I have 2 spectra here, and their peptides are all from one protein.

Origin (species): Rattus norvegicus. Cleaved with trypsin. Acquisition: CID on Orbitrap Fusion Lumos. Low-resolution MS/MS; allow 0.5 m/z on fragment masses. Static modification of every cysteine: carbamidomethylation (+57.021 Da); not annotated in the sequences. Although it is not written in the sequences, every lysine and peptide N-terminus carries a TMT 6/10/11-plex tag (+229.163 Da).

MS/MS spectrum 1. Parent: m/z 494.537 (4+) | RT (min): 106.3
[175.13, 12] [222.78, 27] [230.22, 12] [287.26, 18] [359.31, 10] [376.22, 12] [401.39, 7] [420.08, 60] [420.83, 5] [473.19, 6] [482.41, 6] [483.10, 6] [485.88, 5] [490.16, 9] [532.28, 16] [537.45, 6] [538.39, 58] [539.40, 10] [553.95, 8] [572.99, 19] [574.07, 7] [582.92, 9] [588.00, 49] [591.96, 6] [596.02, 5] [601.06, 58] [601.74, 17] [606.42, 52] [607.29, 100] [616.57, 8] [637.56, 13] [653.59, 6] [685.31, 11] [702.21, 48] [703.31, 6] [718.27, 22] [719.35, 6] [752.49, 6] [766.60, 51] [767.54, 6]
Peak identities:
175.13: y1
222.78: y3++
401.39: y6++
420.08: y8+++
532.28: b4
718.27: b6
538.39: b7++
588.00: b8++
637.56: b9++
766.60: b11++
601.06: b13+++
685.31: y5-NH3
287.26: b1 or y4++
702.21: y5 or b10++
490.16: prec-H2O++++
719.35: b6 isotope
Proposed sequence: GSSAADKVVEEIRR
Chance of being right: 0.99

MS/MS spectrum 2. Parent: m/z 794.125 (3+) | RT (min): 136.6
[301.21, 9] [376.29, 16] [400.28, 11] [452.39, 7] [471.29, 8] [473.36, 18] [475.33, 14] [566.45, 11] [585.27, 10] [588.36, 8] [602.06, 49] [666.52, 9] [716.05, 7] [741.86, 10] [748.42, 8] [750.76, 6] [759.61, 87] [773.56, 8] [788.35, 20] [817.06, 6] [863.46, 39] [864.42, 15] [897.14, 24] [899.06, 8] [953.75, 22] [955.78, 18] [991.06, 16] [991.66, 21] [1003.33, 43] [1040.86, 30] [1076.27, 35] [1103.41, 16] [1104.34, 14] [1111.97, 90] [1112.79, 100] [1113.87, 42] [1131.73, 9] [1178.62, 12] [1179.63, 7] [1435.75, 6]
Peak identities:
376.29: y1
475.33: y2
588.36: y3
473.36: y4++
1131.73: y6
566.45: y6++
602.06: y7++
666.52: y8++
716.05: y9++
759.61: y10++
817.06: y11++
955.78: y13++
991.06: y14++
1040.86: y15++
301.21: b1
400.28: b2
471.29: b3
585.27: b4
748.42: b5
863.46: b6
1178.62: b9
1435.75: b12
897.14: b13++
953.75: b14++
1003.33: b15++
750.76: y10-H2O++
788.35: prec-H2O+++
864.42: b6 isotope
1179.63: b9 isotope
Proposed sequence: AVANYDSVEAGEKLVK
Chance of being right: 0.99

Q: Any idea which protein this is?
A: Peroxisomal multifunctional enzyme type 2 (Hsd17b4, P97852).

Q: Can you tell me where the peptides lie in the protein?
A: GSSAADKVVEEIRR (51-64), AVANYDSVEAGEKLVK (69-84).

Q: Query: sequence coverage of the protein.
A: Coverage 4% (30/735 residues).